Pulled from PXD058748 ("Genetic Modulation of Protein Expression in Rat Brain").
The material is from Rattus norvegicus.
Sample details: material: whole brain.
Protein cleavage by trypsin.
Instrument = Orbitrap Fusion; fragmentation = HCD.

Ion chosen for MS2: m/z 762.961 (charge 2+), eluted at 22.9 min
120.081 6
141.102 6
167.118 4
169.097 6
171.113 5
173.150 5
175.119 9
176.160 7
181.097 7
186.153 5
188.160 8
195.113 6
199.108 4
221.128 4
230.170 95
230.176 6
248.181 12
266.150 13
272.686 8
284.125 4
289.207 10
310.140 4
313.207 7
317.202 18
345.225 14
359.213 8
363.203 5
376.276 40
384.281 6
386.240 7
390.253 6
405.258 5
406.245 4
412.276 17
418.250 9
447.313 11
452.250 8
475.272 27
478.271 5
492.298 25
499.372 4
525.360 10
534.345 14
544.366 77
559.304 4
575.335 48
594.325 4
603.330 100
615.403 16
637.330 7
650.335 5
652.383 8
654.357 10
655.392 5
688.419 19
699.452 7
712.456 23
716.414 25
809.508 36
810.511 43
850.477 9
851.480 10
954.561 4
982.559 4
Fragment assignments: 376.276 y1 +K(tmt) | 447.313 y2 +A | 544.366 y3 +P | 615.403 y4 +A | 712.456 y5 +P | 809.508 y6 +P | 405.258 y6²⁺ | 317.202 b1 +(tmt)-S | 418.250 b2 +T | 475.272 b3 +G | 603.330 b4 +Q | 716.414 b5 +L | 289.207 a1 | 390.253 a2 | 575.335 a4 | 688.419 a5 | 141.102 int PA-CO | 167.118 int PP-CO | 169.097 int PA | 195.113 int PP | 266.150 int PPA | 363.203 int PPAP | 230.170 tag ion
Leading candidate: (tmt)-STGQLPPAPAK(tmt) (99%)
Mods: a TMT 6/10/11-plex tag on the N-terminus and a TMT 6/10/11-plex tag on K11
Elemental formula: C63[13C]8H119N15[15N]2O19
Bonds covered: 10 of 10
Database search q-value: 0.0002
Residues the ladder does not order: none